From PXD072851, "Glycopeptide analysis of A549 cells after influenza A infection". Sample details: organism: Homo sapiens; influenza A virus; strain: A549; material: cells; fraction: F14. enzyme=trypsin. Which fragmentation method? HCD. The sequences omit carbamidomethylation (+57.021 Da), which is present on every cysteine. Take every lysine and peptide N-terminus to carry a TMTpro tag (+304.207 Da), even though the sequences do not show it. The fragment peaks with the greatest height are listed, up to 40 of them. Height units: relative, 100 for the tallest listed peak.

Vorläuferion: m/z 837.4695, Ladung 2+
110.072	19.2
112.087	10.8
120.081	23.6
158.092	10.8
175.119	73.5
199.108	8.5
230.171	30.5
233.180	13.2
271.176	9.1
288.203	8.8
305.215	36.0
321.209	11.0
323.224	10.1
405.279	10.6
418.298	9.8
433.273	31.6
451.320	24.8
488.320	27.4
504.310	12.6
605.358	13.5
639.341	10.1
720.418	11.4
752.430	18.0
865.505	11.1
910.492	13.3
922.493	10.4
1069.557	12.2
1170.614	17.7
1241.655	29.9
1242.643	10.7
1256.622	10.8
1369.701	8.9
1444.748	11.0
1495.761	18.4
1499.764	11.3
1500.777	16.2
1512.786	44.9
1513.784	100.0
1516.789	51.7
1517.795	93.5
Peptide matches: {"QATFGTFESILR": "90%"}
Mods: only the fixed ones
Chemical formula: C70[13C]7H121N17[15N]2O22
Theoretical neutral mass: 1672.9109 Da
Mass error: +8.1 ppm
Explained intensity: 43%
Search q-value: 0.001
Protein's organism: Homo sapiens
Cleavage: one end was not made by the enzyme
Residues the ladder does not order: G5-T6, F7-E8, S9-I10
Peak identities: 175.119 -> y(1); 288.203 -> y(2); 488.320 -> y(4); 922.493 -> y(8); 1069.557 -> y(9); 1170.614 -> y(10); 1241.655 -> y(11); 433.273 -> b(1); 504.310 -> b(2); 605.358 -> b(3); 752.430 -> b(4); 910.492 -> b(6); 158.092 -> y(1)-17; 271.176 -> y(2)-17; 1256.622 -> b(9)-17; 1369.701 -> b(10)-17; 405.279 -> a(1); 112.087 -> immonium R-17; 120.081 -> immonium F; 305.215 -> cleaved tag